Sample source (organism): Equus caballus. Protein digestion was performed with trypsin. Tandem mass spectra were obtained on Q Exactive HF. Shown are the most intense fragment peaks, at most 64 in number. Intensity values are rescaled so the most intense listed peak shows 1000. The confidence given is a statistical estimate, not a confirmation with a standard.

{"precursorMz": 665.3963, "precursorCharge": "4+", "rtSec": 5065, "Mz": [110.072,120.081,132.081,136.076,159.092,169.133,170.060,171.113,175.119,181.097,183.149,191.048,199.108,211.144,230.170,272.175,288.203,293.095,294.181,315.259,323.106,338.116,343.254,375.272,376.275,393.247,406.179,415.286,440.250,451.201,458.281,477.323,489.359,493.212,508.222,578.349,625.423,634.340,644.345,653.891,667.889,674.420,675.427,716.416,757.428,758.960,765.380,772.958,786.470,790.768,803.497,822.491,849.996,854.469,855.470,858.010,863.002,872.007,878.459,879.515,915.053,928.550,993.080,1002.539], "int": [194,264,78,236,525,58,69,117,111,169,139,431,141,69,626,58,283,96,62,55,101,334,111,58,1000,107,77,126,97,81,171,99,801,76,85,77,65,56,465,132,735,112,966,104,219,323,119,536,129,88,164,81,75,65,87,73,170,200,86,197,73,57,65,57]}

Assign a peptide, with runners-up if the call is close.
- [TMT6plex]-IDADIYGK[TMT6plex]PIPTIQWIK[TMT6plex] [99%]

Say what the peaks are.
m/z 136.08: Y immonium
m/z 159.09: W immonium
m/z 171.11: int(PT-CO)
m/z 181.10: int(PT-H2O)
m/z 183.15: int(PI-CO)
m/z 199.11: int(PT)
m/z 211.14: int(PI)
m/z 230.17: intact tag
m/z 315.26: a1
m/z 343.25: b1
m/z 376.28: y1
m/z 415.29: int(GK[TMT6plex])
m/z 440.25: int(PTIQ)
m/z 458.28: b2
m/z 489.36: y2
m/z 578.35: int(YGK[TMT6plex])
m/z 625.42: int(GK[TMT6plex]PI)
m/z 644.35: b4
m/z 667.89: b8++
m/z 716.42: b9++
m/z 757.43: b5
m/z 772.96: b10++
m/z 786.47: y4-NH3
m/z 803.50: y4
m/z 863.00: b12-H2O++
m/z 872.01: b12++
m/z 928.55: b13++

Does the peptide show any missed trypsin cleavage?
Zero.

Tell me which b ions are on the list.
b1, b2, b4, b5, b8, b9, b10, b12 and b13.

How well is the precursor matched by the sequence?
The theoretical m/z is 665.4014, which gives an error of -7.7 ppm.